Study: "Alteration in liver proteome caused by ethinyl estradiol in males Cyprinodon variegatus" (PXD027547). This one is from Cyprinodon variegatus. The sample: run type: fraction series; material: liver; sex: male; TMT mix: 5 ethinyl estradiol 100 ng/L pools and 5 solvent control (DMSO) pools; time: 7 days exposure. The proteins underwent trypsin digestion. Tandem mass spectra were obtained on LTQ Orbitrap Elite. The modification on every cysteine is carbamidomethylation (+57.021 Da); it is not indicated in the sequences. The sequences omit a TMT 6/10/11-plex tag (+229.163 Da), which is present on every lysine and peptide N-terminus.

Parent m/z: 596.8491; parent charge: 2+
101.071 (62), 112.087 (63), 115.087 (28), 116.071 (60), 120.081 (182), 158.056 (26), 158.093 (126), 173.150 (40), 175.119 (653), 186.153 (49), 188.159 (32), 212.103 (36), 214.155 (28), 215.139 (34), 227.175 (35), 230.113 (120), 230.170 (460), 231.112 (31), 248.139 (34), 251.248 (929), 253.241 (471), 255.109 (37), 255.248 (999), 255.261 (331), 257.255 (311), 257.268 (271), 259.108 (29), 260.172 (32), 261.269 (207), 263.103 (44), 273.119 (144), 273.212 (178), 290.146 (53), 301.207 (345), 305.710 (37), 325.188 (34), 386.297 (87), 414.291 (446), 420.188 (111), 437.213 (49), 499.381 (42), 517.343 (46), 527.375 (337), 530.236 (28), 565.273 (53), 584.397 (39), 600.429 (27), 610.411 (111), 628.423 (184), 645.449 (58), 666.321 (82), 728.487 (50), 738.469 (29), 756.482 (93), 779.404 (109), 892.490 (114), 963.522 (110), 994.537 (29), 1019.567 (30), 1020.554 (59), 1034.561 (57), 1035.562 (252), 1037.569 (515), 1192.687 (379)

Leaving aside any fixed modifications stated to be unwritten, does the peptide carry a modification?
Modifications to report: none.

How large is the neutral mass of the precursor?
By the relation M = (m/z − 1.00728) × 2, M is 1191.684 Da.

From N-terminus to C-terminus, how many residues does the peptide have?
8 amino acid residues.

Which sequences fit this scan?
AILTQFDR
Probability: 99%
Could also be: none in contention

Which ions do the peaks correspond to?
101.07,Imm-Q
112.09,Imm-R-NH3
120.08,Imm-F
158.09,y1-NH3
175.12,y1
230.17,tag ion
273.12,y2-NH3
273.21,a1
290.15,y2
301.21,b1
386.30,a2
414.29,b2
420.19,y3-NH3
437.21,y3
499.38,a3
527.38,b3
565.27,y4
600.43,a4
610.41,b4-H2O
628.42,b4
666.32,y5
728.49,a5
738.47,b5-H2O
756.48,b5
779.40,y6
892.49,y7
1192.69,precursor

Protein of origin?
Flavin-containing monooxygenase (A0A3Q2DQ20), residues 451 to 458 (shared; other genes: 1).

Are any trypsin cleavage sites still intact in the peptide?
Missed cleavages: none.

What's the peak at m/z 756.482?
The peak at m/z 756.482 belongs to b5, i.e. the first 5 residues (AILTQ), charge 1+.

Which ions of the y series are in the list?
y1, y2, y3, y4, y5, y6 and y7.